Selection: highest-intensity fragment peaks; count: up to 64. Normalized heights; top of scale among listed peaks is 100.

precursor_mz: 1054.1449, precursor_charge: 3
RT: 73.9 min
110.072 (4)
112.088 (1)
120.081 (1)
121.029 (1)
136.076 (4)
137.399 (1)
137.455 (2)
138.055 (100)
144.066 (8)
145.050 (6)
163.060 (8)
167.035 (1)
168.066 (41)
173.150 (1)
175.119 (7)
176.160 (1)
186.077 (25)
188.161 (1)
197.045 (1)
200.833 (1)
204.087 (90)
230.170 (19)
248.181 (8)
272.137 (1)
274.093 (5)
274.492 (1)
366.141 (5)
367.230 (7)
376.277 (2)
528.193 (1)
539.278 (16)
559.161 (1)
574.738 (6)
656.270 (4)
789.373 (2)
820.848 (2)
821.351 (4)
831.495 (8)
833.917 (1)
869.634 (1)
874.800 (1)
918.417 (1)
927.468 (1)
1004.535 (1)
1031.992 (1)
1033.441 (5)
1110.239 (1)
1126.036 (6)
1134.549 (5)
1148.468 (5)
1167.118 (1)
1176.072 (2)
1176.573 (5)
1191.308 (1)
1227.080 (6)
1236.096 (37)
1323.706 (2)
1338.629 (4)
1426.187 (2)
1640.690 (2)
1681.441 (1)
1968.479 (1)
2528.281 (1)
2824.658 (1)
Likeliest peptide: [+229.1629]-HGDSYEDDYLTDLILN[+892.3172]R (90%)
Modifications: a TMT 6/10/11-plex tag on the N-terminus and an N-glycan of composition HexNAc2Hex3 on N16
Elemental formula: C130[13C]4H207N26[15N]O60
Calculated mass: 3159.4081 Da
Precursor mass error: +1.5 ppm
Backbone bonds with an ion: 9 of 16
Source protein: N-acetylglucosamine-6-sulfatase (gnsb, A0A669DMU6)
Location: 138-154
Organism: Oreochromis niloticus
Order not shown by the fragments: G2-D3, S4-Y5, L10-D12, L13-N16
Ions assigned: 110.07 = immonium H, 112.09 = immonium R-NH3, 136.08 = immonium Y, 138.06 = HexNAc fragment oxonium, 144.07 = HexNAc fragment oxonium, 168.07 = HexNAc-2H2O oxonium, 175.12 = y1, 186.08 = HexNAc-H2O oxonium, 204.09 = HexNAc oxonium, 230.17 = whole tag, 272.14 = y2-NH3, 366.14 = HexHexNAc oxonium, 367.23 = b1, 528.19 = Hex2HexNAc oxonium, 539.28 = b3, 574.74 = b8(2+), 656.27 = b9(2+), 789.37 = b5, 820.85 = b12(2+), 821.35 = b12(2+) 13C, 918.42 = b6, 1033.44 = b7, 1134.55 = Y0(2+), 1148.47 = b8, 1236.10 = Y1(2+), 1640.69 = b12

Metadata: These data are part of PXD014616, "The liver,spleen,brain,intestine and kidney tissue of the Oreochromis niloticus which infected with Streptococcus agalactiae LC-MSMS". The sample analysed here came from Oreochromis niloticus niloticus. Experimental condition: fraction: 5. Proteins were subjected to digestion with trypsin. MS2 spectra: HCD, acquired on Q Exactive.